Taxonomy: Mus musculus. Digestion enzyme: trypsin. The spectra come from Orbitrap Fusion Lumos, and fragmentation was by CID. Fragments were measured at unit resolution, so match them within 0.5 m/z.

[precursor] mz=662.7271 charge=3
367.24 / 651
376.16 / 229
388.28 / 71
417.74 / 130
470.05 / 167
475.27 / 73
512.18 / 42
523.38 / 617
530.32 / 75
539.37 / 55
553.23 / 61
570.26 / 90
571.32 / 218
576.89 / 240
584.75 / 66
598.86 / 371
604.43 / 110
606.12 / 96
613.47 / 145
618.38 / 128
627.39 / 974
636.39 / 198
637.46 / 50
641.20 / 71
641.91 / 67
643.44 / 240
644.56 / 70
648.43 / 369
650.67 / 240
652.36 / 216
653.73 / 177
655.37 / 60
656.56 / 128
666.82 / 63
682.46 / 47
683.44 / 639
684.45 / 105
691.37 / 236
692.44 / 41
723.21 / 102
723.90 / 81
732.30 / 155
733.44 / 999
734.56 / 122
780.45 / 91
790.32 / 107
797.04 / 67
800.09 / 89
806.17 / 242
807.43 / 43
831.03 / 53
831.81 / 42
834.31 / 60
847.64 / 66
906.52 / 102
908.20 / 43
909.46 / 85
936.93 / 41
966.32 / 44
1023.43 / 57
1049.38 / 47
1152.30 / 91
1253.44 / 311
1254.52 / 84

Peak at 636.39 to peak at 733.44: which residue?
The two peaks differ by 97.05; this matches proline (P), residue mass 97.05.

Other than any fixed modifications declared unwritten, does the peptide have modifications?
Yes, this peptide has a TMT 6/10/11-plex tag on the N-terminus and a TMT 6/10/11-plex tag on K14.

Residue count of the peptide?
The peptide is 14 residues long.

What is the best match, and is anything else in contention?
[TMT6plex]-IQVLPEGGETPIFK[TMT6plex] (99%)

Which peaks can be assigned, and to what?
367.24	y4^2
376.16	y1
417.74	y5^2
512.18	b8^2
523.38	y2
530.32	y8-H2O^2
539.37	y8^2
553.23	b3-NH3
570.26	b3
576.89	b9^2
618.38	y3-H2O or b10-H2O^2
627.39	b10^2
636.39	y3
637.46	y3+i
643.44	y10-H2O^2
652.36	y10^2
666.82	b11-H2O^2
683.44	b4
684.45	b4+i
732.30	b12^2
733.44	y4
734.56	y4+i
780.45	b5
797.04	b13-H2O^2
806.17	b13^2
909.46	b6
1023.43	b8

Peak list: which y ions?
y1, y2, y3, y4, y5, y8 and y10.

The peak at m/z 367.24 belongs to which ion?
The m/z 367.24 peak is y4^2, meaning the last 4 residues (PIFK), charge 2+.

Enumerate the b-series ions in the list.
b3, b4, b5, b6, b8, b9, b10, b12 and b13.

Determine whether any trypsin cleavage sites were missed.
No site was missed.